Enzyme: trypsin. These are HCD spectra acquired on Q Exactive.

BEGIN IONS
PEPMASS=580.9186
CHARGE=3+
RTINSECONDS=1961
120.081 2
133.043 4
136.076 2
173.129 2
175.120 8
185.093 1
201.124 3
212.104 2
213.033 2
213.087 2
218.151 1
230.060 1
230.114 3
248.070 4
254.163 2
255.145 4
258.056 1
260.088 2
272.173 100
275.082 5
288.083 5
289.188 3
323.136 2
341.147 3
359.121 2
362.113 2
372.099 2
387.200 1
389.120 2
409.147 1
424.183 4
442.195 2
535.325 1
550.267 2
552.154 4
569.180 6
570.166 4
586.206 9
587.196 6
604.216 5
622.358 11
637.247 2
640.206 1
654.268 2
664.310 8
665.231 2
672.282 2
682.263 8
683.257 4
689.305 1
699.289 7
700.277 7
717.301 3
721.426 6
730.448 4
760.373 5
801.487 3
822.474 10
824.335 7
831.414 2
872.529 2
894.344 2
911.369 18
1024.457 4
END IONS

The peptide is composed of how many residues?
It contains 15 residues.

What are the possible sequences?
C(+57.02)NNGGTIISC(+57.02)NYDPR (99%)

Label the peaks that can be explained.
m/z 175.120: y1
m/z 272.173: y2
m/z 387.200: y3
m/z 550.267: y4
m/z 664.310: y5
m/z 824.335: y6
m/z 911.369: y7
m/z 1024.457: y8
m/z 275.082: b2
m/z 604.216: b6
m/z 717.301: b7
m/z 254.163: y2-18
m/z 255.145: y2-17
m/z 894.344: y7-17
m/z 258.056: b2-17
m/z 372.099: b3-17
m/z 586.206: b6-18
m/z 699.289: b7-18
m/z 700.277: b7-17
m/z 133.043: a1
m/z 689.305: a7
m/z 173.129: internal IS-28
m/z 185.093: internal DP-28
m/z 201.124: internal IS
m/z 213.087: internal DP
m/z 230.060: internal SC(+57.02)-18
m/z 248.070: internal SC(+57.02)
m/z 362.113: internal SC(+57.02)N
m/z 136.076: Imm-Y

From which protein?
Pathogenesis-related protein 1 (At2g14610, P33154, Arabidopsis thaliana), residues 138 to 152; number of other genes with the same peptide: 4.

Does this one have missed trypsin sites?
None were missed.

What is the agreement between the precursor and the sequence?
The error is -0.9 ppm, given a calculated m/z of 580.9191.